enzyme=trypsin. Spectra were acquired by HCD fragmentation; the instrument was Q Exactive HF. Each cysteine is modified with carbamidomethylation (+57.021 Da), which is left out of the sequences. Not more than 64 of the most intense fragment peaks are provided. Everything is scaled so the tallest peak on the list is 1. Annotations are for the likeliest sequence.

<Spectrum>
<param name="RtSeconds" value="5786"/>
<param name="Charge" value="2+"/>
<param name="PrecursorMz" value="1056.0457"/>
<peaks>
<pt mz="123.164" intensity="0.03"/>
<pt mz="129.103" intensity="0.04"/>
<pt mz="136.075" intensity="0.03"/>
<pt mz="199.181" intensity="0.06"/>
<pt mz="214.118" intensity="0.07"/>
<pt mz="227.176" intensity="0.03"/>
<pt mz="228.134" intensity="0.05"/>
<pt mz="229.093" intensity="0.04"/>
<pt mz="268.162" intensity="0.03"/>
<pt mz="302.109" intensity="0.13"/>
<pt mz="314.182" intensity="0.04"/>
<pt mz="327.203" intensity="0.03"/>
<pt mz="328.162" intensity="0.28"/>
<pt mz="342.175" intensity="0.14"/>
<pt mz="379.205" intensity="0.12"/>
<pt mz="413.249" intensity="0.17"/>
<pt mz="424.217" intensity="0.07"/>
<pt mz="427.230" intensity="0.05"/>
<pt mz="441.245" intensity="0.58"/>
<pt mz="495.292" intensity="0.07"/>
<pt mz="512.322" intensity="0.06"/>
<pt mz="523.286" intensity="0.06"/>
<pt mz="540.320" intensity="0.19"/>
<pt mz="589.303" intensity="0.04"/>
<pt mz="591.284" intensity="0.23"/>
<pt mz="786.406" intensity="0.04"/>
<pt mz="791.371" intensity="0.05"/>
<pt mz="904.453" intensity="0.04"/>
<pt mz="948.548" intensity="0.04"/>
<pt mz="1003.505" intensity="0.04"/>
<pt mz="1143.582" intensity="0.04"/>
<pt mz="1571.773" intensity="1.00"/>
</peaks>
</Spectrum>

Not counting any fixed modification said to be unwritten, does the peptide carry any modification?
No, nothing to report.

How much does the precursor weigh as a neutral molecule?
Neutral mass: 2110.077 Da; formula: (m/z − 1.00728) × 2.

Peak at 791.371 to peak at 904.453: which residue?
With a residue mass of 113.084, leucine or isoleucine (L/I) matches the gap of 113.082.

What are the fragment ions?
214.118: b2+
228.134: int NL
229.093: int NN
327.203: int NLV
328.162: b3+
342.175: int NNL
379.205: y3+
413.249: a4+
424.217: b4-NH3+
441.245: b4+
512.322: a5+
523.286: b5-NH3+
540.320: b5+
591.284: y5+
791.371: y7+
904.453: y8+
1003.505: y9+
1571.773: y14+

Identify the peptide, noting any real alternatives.
VNNLVPENVEVLAEPDFGR - very strong

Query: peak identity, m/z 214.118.
The peak at m/z 214.118 is assigned to b2+, which represents the first 2 residues (VN), charge 1+.